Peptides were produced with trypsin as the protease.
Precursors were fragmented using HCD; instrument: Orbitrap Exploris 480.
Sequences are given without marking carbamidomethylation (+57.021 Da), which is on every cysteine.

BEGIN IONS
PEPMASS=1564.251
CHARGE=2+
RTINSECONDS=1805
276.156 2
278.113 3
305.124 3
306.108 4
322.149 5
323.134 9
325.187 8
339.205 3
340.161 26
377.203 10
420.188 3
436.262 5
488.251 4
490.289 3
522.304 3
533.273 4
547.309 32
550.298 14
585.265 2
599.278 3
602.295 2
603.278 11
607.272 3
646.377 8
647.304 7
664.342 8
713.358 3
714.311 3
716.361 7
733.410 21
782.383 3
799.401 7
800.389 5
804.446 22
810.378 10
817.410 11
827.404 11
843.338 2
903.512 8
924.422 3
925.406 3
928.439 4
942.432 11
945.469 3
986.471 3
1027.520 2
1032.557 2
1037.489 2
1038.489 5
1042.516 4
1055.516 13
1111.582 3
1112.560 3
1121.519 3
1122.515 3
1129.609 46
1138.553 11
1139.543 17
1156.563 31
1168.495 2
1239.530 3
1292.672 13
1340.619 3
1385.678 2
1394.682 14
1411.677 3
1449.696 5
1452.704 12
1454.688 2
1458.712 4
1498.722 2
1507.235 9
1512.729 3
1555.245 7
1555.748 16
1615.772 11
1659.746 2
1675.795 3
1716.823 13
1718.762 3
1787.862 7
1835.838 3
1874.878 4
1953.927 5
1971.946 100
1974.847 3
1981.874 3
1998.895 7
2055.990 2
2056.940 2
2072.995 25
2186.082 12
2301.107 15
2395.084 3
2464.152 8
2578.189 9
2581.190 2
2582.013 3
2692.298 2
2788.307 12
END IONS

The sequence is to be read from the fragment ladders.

Precursor m/z = 1564.251, charge = 2+, neutral mass = 3126.487 Da.

y fragments, read from the C-terminus, starting with one water and one proton (19.018):
y2 276.156: +257.138 = possibly E + K, or R + T (order not shown)
y3 377.203: +101.047 = T
y4 490.289: +113.086 = L/I
y5 547.309: +57.020 = G
y6 646.377: +99.068 = V
y7 733.410: +87.033 = S
y8 804.446: +71.036 = A
y9 903.512: +99.066 = V
y10 1032.557: +129.045 = E
y11 1129.609: +97.052 = P
y12 1292.672: +163.063 = Y
y13 1452.704: +160.032 = C(+57.02)
y14 1615.772: +163.068 = Y
y15 1716.823: +101.051 = T
y16 1787.862: +71.039 = A
y17 1874.878: +87.016 = S
y18 1971.946: +97.068 = P
y19 2072.995: +101.049 = T
y20 2186.082: +113.087 = L/I
y21 2301.107: +115.025 = D
y22 2464.152: +163.045 = Y
y23 2578.189: +114.037 = N
y25 2788.307: +210.118 = possibly L/I + P (order not shown)
Step from the last y ion to MH+: 339.19 = an unassigned stretch

b ions in order from the N-terminus, measured from a proton (1.007):
b? 340.161: +339.154 = an unassigned stretch
b? 550.298: +210.137 = possibly L/I + P (order not shown)
b? 664.342: +114.044 = N
b? 827.404: +163.062 = Y
b? 942.432: +115.028 = D
b? 1055.516: +113.084 = L/I
b? 1156.563: +101.047 = T
b? 1411.677: +255.114 = an unassigned stretch
b? 1512.729: +101.052 = T
b? 1675.795: +163.066 = Y
b? 1835.838: +160.043 = C(+57.02)
b? 1998.895: +163.057 = Y
b? 2395.084: +396.189 = an unassigned stretch
b? 2581.190: +186.106 = possibly S + V (order not shown)

Combined: <339.154><210.137>NYDLTPSATYCYPEVASVGLT<257.138>. These steps give only the mass of each gap. Any L could be I.

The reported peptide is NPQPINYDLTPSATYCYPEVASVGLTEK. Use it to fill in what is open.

339.154 Da is NPQ, whose residues add up to 339.154.
210.137 Da is PI, whose residues add up to 210.137.
257.138 Da is EK, whose residues add up to 257.138.
The peptide's calculated mass is 3126.486 Da.

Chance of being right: 0.99
Identified fragments:
* 276.156 = y2
* 377.203 = y3
* 490.289 = y4
* 547.309 = y5
* 646.377 = y6
* 733.410 = y7
* 804.446 = y8
* 903.512 = y9
* 1032.557 = y10
* 1129.609 = y11
* 1292.672 = y12
* 1452.704 = y13
* 1615.772 = y14
* 1716.823 = y15
* 1787.862 = y16
* 1874.878 = y17
* 1971.946 = y18
* 986.471 = y18^2
* 2072.995 = y19
* 2186.082 = y20
* 2301.107 = y21
* 2464.152 = y22
* 2578.189 = y23
* 2788.307 = y25
* 1394.682 = y25^2
* 1458.712 = y26^2
* 1507.235 = y27^2
* 340.161 = b3
* 550.298 = b5
* 664.342 = b6
* 827.404 = b7
* 942.432 = b8
* 1055.516 = b9
* 1156.563 = b10
* 1411.677 = b13
* 1512.729 = b14
* 1675.795 = b15
* 1835.838 = b16
* 1998.895 = b17
* 2395.084 = b21
* 2581.190 = b23
* 1111.582 = y11-18
* 1953.927 = y18-18
* 1385.678 = y25-18^2
* 1449.696 = y26-18^2
* 1498.722 = y27-17^2
* 322.149 = b3-18
* 323.134 = b3-17
* 420.188 = b4-17
* 533.273 = b5-17
* 647.304 = b6-17
* 810.378 = b7-17
* 924.422 = b8-18
* 925.406 = b8-17
* 1037.489 = b9-18
* 1038.489 = b9-17
* 1138.553 = b10-18
* 1139.543 = b10-17
* 1981.874 = b17-17
* 522.304 = a5
* 1027.520 = a9
* 1555.245 = precursor-18^2
* 1555.748 = precursor-17^2
* 278.113 = NY internal
* 325.187 = PIN internal
* 339.205 = QPI internal
* 488.251 = PINY internal
* 603.278 = PINYD internal
* 713.358 = PQPINY internal
* 716.361 = PINYDL internal